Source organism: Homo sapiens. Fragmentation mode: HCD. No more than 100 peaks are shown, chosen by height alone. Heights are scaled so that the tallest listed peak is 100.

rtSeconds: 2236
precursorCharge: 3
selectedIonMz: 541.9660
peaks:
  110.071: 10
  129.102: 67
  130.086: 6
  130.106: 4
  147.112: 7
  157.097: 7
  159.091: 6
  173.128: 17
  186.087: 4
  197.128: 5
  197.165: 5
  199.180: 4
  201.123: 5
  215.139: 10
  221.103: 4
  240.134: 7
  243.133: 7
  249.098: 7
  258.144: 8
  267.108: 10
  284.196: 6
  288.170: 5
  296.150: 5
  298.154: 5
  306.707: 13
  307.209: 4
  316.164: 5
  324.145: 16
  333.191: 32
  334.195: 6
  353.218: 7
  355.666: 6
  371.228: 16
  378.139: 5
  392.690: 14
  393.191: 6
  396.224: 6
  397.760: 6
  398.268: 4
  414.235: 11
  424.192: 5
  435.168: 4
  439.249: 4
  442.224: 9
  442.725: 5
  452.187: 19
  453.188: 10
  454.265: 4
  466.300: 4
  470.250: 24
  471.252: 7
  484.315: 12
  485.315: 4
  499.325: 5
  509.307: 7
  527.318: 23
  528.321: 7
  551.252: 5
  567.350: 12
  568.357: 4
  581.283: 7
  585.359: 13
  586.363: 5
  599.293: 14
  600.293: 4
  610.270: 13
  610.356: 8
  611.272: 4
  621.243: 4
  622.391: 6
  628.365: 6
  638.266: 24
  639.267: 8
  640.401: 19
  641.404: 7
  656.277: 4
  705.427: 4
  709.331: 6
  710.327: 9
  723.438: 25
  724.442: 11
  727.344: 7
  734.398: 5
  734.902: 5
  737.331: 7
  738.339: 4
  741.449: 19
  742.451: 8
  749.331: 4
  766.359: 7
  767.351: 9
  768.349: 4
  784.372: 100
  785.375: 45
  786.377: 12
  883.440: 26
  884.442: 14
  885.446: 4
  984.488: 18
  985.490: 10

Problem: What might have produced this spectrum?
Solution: GVKELLTVGQEHWK, probability 99%

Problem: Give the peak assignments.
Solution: 110.071 -> imm. H, 129.102 -> a2+, 130.086 -> y1-NH3+, 130.106 -> a2+ M+1, 147.112 -> y1+, 157.097 -> b2+, 159.091 -> imm. W, 173.128 -> TV-CO internal, 186.087 -> GQ internal, 197.128 -> LT-H2O internal, 201.123 -> TV internal, 215.139 -> LT internal, 240.134 -> KE-H2O internal, 243.133 -> EL internal, 249.098 -> EH-H2O internal, 258.144 -> KE internal, 267.108 -> EH internal, 296.150 -> HW-CO internal, 316.164 -> y2-NH3+, 324.145 -> HW internal, 333.191 -> y2+, 334.195 -> y2+ M+1, 355.666 -> y5-NH3++, 371.228 -> b7++, 392.690 -> y6++, 393.191 -> y6++ M+1, 396.224 -> b4-H2O+, 414.235 -> b4+, 442.224 -> y7++, 442.725 -> y7++ M+1, 452.187 -> GQEH internal, 453.188 -> EHW internal, 470.250 -> y3+, 471.252 -> y3+ M+1, 484.315 -> KELL internal, 485.315 -> KELL internal M+1, 499.325 -> a5+, 509.307 -> b5-H2O+, 527.318 -> b5+, 528.321 -> b5+ M+1, 581.283 -> y4-H2O+, 599.293 -> y4+, 600.293 -> y4+ M+1, 622.391 -> b6-H2O+, 640.401 -> b6+, 641.404 -> b6+ M+1, 710.327 -> y5-NH3+, 723.438 -> b7-H2O+, 724.442 -> b7-H2O+ M+1, 727.344 -> y5+, 734.398 -> y12++, 734.902 -> y12++ M+1, 741.449 -> b7+, 742.451 -> b7+ M+1, 766.359 -> y6-H2O+, 767.351 -> y6-NH3+, 768.349 -> y6-NH3+ M+1, 784.372 -> y6+, 785.375 -> y6+ M+1, 786.377 -> y6+ M+2, 883.440 -> y7+, 884.442 -> y7+ M+1, 885.446 -> y7+ M+2, 984.488 -> y8+, 985.490 -> y8+ M+1

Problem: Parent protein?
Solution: Sorting nexin-9 (SNX9, Q9Y5X1), residues 412 to 425.

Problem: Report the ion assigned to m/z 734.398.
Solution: The signal at m/z 734.398 corresponds to y12++, namely the last 12 residues (KELLTVGQEHWK), charge 2+.